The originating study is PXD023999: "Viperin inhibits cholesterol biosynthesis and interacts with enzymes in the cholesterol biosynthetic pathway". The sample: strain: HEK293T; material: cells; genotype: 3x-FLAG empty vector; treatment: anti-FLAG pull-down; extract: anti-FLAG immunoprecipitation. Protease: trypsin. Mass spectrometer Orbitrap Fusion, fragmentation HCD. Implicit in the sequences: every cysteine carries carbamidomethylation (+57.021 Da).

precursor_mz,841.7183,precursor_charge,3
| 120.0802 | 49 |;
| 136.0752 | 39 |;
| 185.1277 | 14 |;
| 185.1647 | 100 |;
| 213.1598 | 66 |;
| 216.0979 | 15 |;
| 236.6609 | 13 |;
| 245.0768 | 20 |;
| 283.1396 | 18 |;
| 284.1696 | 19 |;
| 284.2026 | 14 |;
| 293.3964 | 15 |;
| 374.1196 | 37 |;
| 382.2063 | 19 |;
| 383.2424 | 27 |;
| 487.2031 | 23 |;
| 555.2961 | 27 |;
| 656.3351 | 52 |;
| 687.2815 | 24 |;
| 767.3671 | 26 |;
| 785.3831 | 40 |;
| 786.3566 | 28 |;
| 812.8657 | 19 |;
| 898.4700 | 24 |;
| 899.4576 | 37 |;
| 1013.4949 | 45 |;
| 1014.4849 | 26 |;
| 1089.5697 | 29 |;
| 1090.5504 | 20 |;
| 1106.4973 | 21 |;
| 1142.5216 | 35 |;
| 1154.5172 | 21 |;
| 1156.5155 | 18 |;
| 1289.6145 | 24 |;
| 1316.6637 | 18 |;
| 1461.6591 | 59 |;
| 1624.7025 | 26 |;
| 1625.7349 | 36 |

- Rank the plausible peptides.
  {"VLAEDEELYGDFEDLETGDVHK": "99%"}

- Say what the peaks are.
  Imm-F (120.0802), Imm-Y (136.0752), LA internal (185.1277), a2 (185.1647), b2 (213.1598), ED internal (245.0768), y2 (284.1696), b3 (284.2026), EDE internal (374.1196), y3 (383.2424), DEEL internal (487.2031), y5 (555.2961), y6 (656.3351), y7-H2O (767.3671), y7 (785.3831), b7 (786.3566), y14²⁺ (812.8657), y8 (898.4700), b8 (899.4576), y9 (1013.4949), y10 (1142.5216), y11 (1289.6145), y13 (1461.6591), y14 (1624.7025)

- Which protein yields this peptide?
  Ribosome biogenesis protein BMS1 homolog (BMS1, Q14692), residues 772 to 793.

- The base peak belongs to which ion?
  m/z 185.1647 is labelled a2, which refers to the first 2 residues (VL), charge 1+, minus CO.

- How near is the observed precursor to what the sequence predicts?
  The theoretical value, m/z 841.7185, yields a relative error of -0.2 ppm.